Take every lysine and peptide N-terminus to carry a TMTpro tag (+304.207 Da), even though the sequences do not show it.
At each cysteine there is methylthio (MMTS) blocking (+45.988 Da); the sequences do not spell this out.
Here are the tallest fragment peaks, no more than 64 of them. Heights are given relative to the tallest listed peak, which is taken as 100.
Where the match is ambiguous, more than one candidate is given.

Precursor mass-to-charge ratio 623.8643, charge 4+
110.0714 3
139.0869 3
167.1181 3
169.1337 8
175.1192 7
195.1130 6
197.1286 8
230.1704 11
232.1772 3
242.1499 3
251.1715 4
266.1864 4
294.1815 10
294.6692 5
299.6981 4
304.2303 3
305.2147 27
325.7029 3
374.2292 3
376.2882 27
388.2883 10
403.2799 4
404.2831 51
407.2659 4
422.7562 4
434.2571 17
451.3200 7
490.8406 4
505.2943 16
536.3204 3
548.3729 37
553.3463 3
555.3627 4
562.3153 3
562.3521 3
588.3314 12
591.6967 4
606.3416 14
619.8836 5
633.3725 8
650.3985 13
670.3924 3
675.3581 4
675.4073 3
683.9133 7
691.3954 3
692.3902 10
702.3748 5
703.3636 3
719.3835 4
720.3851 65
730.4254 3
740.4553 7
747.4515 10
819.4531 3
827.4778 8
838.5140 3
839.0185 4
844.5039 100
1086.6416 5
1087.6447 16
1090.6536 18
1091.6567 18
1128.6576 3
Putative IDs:
  EATNPPVIQEEKPK - confident, 99%
PTMs: only the fixed ones; Chemical formula: C93[13C]21H189N21[15N]6O33; Monoisotopic mass: 2491.4468 Da; Precursor error: -7.5 ppm; Intensity explained: 40%; Bonds covered: 12 of 13; Protein: Protein disulfide-isomerase A3 (PDIA3, P30101); Protein positions: 483-496; Measured neutral mass: 2491.428 Da; Stretches of unproven order: P6-V7
Matched peaks: 294.1815 -> int(PPV) | 305.2147 -> cleaved tag | 407.2659 -> int(PPVI) | 434.2571 -> b1 | 451.3200 -> y1 | 490.8406 -> y3++ | 505.2943 -> b2 | 548.3729 -> y2 | 555.3627 -> y4++ | 588.3314 -> b3-H2O | 591.6967 -> y10+++ | 606.3416 -> b3 | 619.8836 -> y5++ | 683.9133 -> y6++ | 691.3954 -> int(EEK) | 692.3902 -> a4 | 702.3748 -> b4-H2O | 703.3636 -> b4-NH3 | 720.3851 -> b4 | 740.4553 -> y7++ | 819.4531 -> int(QEEK) | 838.5140 -> y9++ | 839.0185 -> y9++ iso1

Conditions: The biological material was derived from Homo sapiens. Experimental condition: strain: LNCaP; material: nuclear lysate. Protein digestion was performed with trypsin. Setup: Orbitrap Exploris 480, HCD.